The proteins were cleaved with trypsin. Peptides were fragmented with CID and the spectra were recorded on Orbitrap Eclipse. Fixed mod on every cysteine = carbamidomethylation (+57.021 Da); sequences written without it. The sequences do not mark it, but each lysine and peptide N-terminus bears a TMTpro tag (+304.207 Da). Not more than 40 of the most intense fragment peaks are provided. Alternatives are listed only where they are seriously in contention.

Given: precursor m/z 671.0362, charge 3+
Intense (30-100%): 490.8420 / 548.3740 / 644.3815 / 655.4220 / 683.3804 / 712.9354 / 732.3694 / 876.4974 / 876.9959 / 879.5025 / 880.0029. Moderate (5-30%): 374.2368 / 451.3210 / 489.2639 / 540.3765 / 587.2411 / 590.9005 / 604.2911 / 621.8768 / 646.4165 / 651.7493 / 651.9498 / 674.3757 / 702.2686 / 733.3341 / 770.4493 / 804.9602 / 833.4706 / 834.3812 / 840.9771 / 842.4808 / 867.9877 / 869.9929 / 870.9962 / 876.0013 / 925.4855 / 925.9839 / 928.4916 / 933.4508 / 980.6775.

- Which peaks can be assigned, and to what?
  451.3210  y1 +K
548.3740  y2 +P
980.6775  y3 +K
490.8420  y3++
540.3765  y4++ +V
590.9005  y5++ +T
655.4220  y6++ +E
712.9354  y7++ +D
770.4493  y8++ +D
587.2411  b2 +S[Phospho]D
702.2686  b3 +D
732.3694  b7++
646.4165  y6-H2O++
489.2639  b2-H3PO4
604.2911  b3-H3PO4
733.3341  b4-H3PO4
834.3812  b5-H3PO4
933.4508  b6-H3PO4
683.3804  b7-H3PO4++

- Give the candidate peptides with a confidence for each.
  1) S[Phospho]DDETVKPK - 99%

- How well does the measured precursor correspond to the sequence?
  With a calculated m/z of 671.0358, the error comes to +0.6 ppm.

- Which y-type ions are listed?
  y1, y2, y3, y4, y5, y6, y7 and y8.